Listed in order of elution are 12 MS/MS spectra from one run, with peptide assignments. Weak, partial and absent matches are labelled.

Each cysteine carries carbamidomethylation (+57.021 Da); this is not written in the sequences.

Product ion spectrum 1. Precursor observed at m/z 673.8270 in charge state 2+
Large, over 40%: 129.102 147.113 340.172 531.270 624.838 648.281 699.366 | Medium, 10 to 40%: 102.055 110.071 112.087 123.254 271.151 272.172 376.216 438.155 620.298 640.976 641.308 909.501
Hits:
- RNS(ph)PLPPETQK: 99%
Formula: C54H92N17O21P
Mass error: +0.2 ppm
Residues whose order the peaks leave open: R1-N2, P4-L5, P6-E8, T9-Q10
Peak labels: 129.102 -> y(1)-H2O, 340.172 -> b(3)-H3PO4, 624.838 -> parent-H3PO4++, 699.366 -> y(6), 147.113 -> y(1), 648.281 -> b(5), 909.501 -> y(8), 271.151 -> b(2), 102.055 -> imm E, 376.216 -> y(3), 112.087 -> imm R-NH3

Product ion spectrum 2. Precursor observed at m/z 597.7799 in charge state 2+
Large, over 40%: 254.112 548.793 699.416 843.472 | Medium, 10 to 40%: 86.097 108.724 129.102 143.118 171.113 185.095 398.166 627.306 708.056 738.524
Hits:
- S(ph)PSGSPGGTIVR: 35%
- SPS(ph)GSPGGTIVR: 20%
Peak labels, assuming the first: 548.793 -> parent-H3PO4++, 699.416 -> y(7), 254.112 -> b(3)-H3PO4, 843.472 -> y(9), 398.166 -> b(5)-H3PO4, 86.097 -> imm L/I

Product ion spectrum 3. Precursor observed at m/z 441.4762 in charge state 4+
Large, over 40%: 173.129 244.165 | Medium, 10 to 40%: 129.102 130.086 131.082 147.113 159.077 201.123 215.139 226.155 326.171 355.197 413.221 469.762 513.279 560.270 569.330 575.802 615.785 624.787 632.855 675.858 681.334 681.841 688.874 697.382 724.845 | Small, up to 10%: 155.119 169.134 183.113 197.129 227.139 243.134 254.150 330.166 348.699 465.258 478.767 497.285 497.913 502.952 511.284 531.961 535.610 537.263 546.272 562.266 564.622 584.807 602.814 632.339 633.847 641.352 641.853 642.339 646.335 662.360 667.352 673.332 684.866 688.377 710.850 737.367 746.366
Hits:
- ASIESLNRRS(ph)PVEPK: 80%
- ASIES(ph)LNRRSPVEPK: 20%
Peak labels, assuming the first: 244.165 -> y(2), 173.129 -> int(SI-CO), 129.102 -> y(1)-H2O, 131.082 -> a(2), 697.382 -> y(12)-H3PO4++, 226.155 -> y(2)-H2O, 569.330 -> y(5), 147.113 -> y(1), 159.077 -> b(2), 681.841 -> y(11)++, 632.855 -> y(11)-H3PO4++, 355.197 -> y(3)-H2O, 326.171 -> int(PVE), 215.139 -> int(IE-CO), 201.123 -> int(SI), 130.086 -> y(1)-NH3, 497.913 -> y(12)+++, 535.610 -> y(13)+++, 564.622 -> y(14)+++, 197.129 -> int(PV), 746.366 -> y(12)++, 243.134 -> int(IE), 183.113 -> int(SI-H2O), 169.134 -> int(PV-CO), 673.332 -> y(11)-NH3++, 737.367 -> y(12)-H2O++, 227.139 -> y(2)-NH3, 330.166 -> int(SIE), 254.150 -> b(3)-H2O

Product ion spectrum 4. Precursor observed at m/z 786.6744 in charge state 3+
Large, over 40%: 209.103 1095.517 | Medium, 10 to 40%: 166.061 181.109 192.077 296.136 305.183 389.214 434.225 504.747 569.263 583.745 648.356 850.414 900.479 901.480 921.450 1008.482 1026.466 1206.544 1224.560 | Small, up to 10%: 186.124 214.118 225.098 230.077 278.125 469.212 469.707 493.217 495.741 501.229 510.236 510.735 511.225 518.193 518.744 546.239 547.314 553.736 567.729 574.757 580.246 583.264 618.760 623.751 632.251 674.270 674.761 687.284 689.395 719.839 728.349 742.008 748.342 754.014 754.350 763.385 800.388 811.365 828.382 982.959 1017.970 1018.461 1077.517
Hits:
- AHSTNS(ph)KDNVESSASDTLESAK: 90%
- AHST(ph)NSKDNVESSASDTLESAK: 5%
Formula: C90H149N28O44P
Mass error: -0.3 ppm
Residues whose order the peaks leave open: A1-H2, T4-N5, S6-N9, S20-K22
Peak labels, assuming the first: 209.103 -> b(2), 1095.517 -> y(11), 850.414 -> y(8), 1224.560 -> y(12), 1008.482 -> y(10), 305.183 -> y(3), 921.450 -> y(9), 181.109 -> a(2), 648.356 -> y(6), 1026.466 -> y(20)-H3PO4++, 296.136 -> b(3), 434.225 -> y(4), 504.747 -> y(10)++, 1206.544 -> y(12)-H2O, 518.744 -> b(10)-H3PO4++, 754.350 -> parent-H3PO4+++ iso1, 763.385 -> y(7), 495.741 -> y(10)-H2O++, 511.225 -> b(5), 982.959 -> y(19)-H3PO4++, 547.314 -> y(5), 583.264 -> b(11)-H3PO4++, 186.124 -> int(NV-CO), 278.125 -> b(3)-H2O, 469.212 -> b(9)-H3PO4++, 754.014 -> parent-H3PO4+++, 518.193 -> b(9)++, 230.077 -> int(DN), 493.217 -> b(5)-H2O, 632.251 -> b(11)++, 623.751 -> b(11)-NH3++, 225.098 -> int(HS), 567.729 -> b(10)++, 1077.517 -> y(11)-H2O, 580.246 -> b(6)-H3PO4, 214.118 -> int(NV)

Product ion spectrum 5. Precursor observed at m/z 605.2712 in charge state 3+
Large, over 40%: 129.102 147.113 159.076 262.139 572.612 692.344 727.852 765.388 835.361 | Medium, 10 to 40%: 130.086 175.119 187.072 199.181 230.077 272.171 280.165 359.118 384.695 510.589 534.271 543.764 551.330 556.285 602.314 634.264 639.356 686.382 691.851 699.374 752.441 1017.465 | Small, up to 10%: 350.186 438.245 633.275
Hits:
- DAFSREEIS(ph)PPKDDK: 99%
Formula: C74H117N20O31P
Mass error: -0.7 ppm
Residues whose order the peaks leave open: D1-A2, F3-E7, I8-S9, P11-D13
Peak labels: 159.076 -> a(2), 262.139 -> y(2), 129.102 -> y(1)-H2O, 727.852 -> b(13)-H3PO4++, 765.388 -> y(13)-H3PO4++, 572.612 -> parent-H3PO4+++, 147.113 -> y(1), 835.361 -> b(7), 187.072 -> b(2), 130.086 -> y(1)-NH3, 699.374 -> y(6), 602.314 -> y(5), 691.851 -> y(12)-H3PO4++, 384.695 -> y(7)-H3PO4++, 1017.465 -> b(9)-H3PO4, 350.186 -> y(6)++

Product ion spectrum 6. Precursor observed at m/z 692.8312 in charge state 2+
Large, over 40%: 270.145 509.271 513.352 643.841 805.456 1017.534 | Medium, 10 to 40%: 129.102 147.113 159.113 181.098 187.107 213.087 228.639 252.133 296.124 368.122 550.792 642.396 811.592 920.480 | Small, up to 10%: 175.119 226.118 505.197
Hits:
- SVT(ph)PDYEPLRK: 99%
Formula: C58H94N15O22P
Mass error: +3.1 ppm
Residues whose order the peaks leave open: S1-V2, P8-R10
Peak labels: 643.841 -> parent-H3PO4++, 1017.534 -> y(8), 513.352 -> y(4), 270.145 -> b(3)-H3PO4, 805.456 -> y(6), 509.271 -> y(8)++, 129.102 -> y(1)-H2O, 159.113 -> a(2), 550.792 -> y(9)-H3PO4++, 368.122 -> b(3), 920.480 -> y(7), 642.396 -> y(5), 147.113 -> y(1), 187.107 -> b(2), 213.087 -> int(PD)

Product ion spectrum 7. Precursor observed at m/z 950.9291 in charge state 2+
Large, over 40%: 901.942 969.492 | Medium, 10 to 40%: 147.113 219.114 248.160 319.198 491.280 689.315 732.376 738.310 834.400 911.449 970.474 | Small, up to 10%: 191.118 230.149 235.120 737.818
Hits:
- FAEVERPAS(ph)PMDTAATK: 90%
Formula: C78H126N21O30PS
Mass error: -0.1 ppm
Residues whose order the peaks leave open: F1-A2, E3-R6, P7-S9, P10-D12, T13-A14
Peak labels: 901.942 -> parent-H3PO4++, 969.492 -> b(9)-H3PO4, 248.160 -> y(2), 491.280 -> y(5), 319.198 -> y(3), 834.400 -> y(8), 147.113 -> y(1), 732.376 -> b(6), 219.114 -> b(2), 230.149 -> y(2)-H2O, 191.118 -> a(2)

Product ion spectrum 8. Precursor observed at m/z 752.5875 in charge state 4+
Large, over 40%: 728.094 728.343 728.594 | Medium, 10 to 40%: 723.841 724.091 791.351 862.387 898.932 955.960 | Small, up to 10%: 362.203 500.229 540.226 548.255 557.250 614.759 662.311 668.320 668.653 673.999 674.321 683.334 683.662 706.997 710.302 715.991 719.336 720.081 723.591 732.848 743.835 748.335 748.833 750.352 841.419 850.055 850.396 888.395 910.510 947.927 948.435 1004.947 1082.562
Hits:
- LILRS(ph)ESEERELEDDNHAENGENTK: 50%
- LILRSES(ph)EERELEDDNHAENGENTK: 40%
Peak labels, assuming the first: 728.343 -> parent-H3PO4++++ iso1, 728.594 -> parent-H3PO4++++ iso2, 728.094 -> parent-H3PO4++++, 955.960 -> b(16)-H3PO4++, 898.932 -> b(15)-H3PO4++, 791.351 -> y(7), 862.387 -> y(8), 500.229 -> y(9)++, 841.419 -> b(14)-H3PO4++, 662.311 -> y(6), 1004.947 -> b(16)++, 948.435 -> b(15)++ iso1, 557.250 -> y(10)++, 947.927 -> b(15)++, 748.335 -> parent-NH3++++, 614.759 -> y(11)++, 910.510 -> b(8)-H3PO4, 362.203 -> y(3), 710.302 -> y(18)+++, 715.991 -> b(17)+++

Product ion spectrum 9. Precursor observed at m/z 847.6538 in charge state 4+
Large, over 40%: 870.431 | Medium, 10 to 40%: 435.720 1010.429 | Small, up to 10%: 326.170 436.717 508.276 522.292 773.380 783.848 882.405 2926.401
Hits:
- RKSES(ph)ENVPAASETPVEPVVETTPPASENQK: 25%
- RKS(ph)ESENVPAASETPVEPVVETTPPASENQK: 25%
Peak labels, assuming the first: 870.431 -> y(8), 435.720 -> y(8)++, 1010.429 -> b(8), 773.380 -> y(7), 783.848 -> b(14)++, 522.292 -> int(PVEPV), 326.170 -> int(PVE)

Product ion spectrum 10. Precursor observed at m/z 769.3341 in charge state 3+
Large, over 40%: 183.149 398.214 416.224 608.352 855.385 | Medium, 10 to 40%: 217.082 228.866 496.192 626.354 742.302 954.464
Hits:
- TDTTDHALVADTDDEPIPS(ph)GR: 90%
Formula: C91H145N26O42P
Mass error: +2.5 ppm
Residues whose order the peaks leave open: T1-D2, T3-A7, V9-I17, P18-R21
Peak labels: 398.214 -> y(4)-H3PO4, 608.352 -> y(6)-H3PO4, 855.385 -> b(8), 742.302 -> b(7), 496.192 -> y(4), 217.082 -> b(2)

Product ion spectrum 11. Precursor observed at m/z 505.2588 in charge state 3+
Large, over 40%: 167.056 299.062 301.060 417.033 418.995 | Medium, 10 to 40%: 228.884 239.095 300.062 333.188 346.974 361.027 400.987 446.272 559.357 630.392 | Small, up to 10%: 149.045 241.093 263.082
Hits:
- KTSLDAS(ph)TALLSAR: 35%
- KTSLDAST(ph)ALLSAR: 25%
- KTS(ph)LDASTALLSAR: 15%
- KT(ph)SLDASTALLSAR: 10%
Peak labels, assuming the first: 446.272 -> y(4), 559.357 -> y(5), 333.188 -> y(3), 630.392 -> y(6)

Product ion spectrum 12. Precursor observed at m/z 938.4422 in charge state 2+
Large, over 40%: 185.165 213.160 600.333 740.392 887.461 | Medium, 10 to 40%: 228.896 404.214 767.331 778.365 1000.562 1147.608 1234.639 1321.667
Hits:
- VIEDSSFLFAS(ph)PVQEK: 99%
Formula: C82H127N18O30P
Mass error: -0.2 ppm
Residues whose order the peaks leave open: V1-I2, E3-F7, L8-A10, P12-V13, Q14-K16
Peak labels: 185.165 -> a(2), 213.160 -> b(2), 600.333 -> y(5), 887.461 -> y(8)-H3PO4, 740.392 -> y(7)-H3PO4, 404.214 -> y(3), 1147.608 -> y(10)-H3PO4, 1234.639 -> y(11)-H3PO4, 778.365 -> b(7), 767.331 -> y(6), 1000.562 -> y(9)-H3PO4, 1321.667 -> y(12)-H3PO4

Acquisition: Species: Caenorhabditis elegans. The study asks how C. elegans encodes a learned salt concentration, and seeks neuronal targets of the kinase PKC-1. Neuron-specific proteins were biotinylated by pan-neuronal TurboID and enriched with streptavidin. Total and phosphopeptide profiles were then compared between pkc-1 loss-of-function mutants and worms expressing gain-of-function pkc-1 pan-neuronally, in triplicate. Experimental condition: material: whole animals, neuronal proteins labelled by TurboID; genotype: pan-neuronal pkc-1(A160E) gain of function; pan-neuronal TurboID; time: young adult; extract: streptavidin-enriched proteins, phosphopeptides. The digest was prepared with trypsin. Setup: Q Exactive HF, HCD.